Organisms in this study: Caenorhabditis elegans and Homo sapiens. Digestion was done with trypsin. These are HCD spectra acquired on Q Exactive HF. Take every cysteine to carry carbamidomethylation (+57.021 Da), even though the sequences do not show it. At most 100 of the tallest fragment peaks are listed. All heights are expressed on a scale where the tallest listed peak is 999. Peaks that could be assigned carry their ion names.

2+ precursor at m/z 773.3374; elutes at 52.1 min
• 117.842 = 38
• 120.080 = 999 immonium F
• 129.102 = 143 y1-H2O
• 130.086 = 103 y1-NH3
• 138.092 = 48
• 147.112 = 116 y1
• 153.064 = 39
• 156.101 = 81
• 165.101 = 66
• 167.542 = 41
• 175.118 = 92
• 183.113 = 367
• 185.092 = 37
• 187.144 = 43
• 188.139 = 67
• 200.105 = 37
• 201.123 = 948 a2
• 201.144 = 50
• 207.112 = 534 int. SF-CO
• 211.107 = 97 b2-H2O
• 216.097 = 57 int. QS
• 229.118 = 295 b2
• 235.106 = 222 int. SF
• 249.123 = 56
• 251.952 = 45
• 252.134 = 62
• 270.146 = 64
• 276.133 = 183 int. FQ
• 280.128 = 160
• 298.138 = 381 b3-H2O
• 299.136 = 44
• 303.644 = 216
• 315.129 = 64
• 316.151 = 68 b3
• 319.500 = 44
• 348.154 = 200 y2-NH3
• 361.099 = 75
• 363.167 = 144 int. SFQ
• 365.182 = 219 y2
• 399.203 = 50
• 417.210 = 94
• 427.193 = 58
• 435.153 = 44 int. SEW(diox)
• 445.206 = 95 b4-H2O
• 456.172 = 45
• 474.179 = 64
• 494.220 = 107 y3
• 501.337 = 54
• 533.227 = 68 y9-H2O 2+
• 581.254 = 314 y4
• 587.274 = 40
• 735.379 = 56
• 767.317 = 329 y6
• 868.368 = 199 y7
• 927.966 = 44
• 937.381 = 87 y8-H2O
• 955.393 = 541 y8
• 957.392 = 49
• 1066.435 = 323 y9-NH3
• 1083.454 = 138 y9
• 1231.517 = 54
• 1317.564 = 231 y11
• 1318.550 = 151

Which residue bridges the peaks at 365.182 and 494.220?
The difference is 129.038, which corresponds to glutamate (E), residue mass 129.043.

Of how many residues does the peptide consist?
A total of 13 residues.

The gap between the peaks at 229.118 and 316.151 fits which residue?
The gap equals 87.033 and corresponds to serine (S), which has a residue mass of 87.032.

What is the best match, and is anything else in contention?
- EVSFQSTGESEW(diox)K, good, 90%

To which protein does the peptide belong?
Complement component 1 Q subcomponent-binding protein, mitochondrial (C1QBP, Q07021, Homo sapiens), residues 208 to 220.